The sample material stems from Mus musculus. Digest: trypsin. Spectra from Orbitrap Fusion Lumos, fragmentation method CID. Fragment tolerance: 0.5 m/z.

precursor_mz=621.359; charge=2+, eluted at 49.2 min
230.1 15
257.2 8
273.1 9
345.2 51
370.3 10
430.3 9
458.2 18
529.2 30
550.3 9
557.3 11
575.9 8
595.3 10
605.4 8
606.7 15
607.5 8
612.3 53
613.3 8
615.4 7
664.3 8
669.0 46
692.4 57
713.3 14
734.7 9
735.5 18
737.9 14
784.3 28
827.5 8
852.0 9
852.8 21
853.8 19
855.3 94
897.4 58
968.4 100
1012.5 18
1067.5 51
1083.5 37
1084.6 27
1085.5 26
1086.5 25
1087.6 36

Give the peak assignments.
| m/z | ion |
|---|---|
| 968.4 | b6 |
| 855.3 | b5 |
| 897.4 | y7 |
| 692.4 | b4 |
| 612.3 | prec-H2O²⁺ |
| 345.2 | b1 |
| 1067.5 | b7 |
| 529.2 | b3 |
| 784.3 | y6 |
| 458.2 | b2 |
| 713.3 | y5 |
| 550.3 | y4 |
| 430.3 | a2 |
| 827.5 | a5 |

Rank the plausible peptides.
[TMT6plex]-DLAYYLVR
Match probability: 99%

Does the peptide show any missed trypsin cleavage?
Missed sites: 0.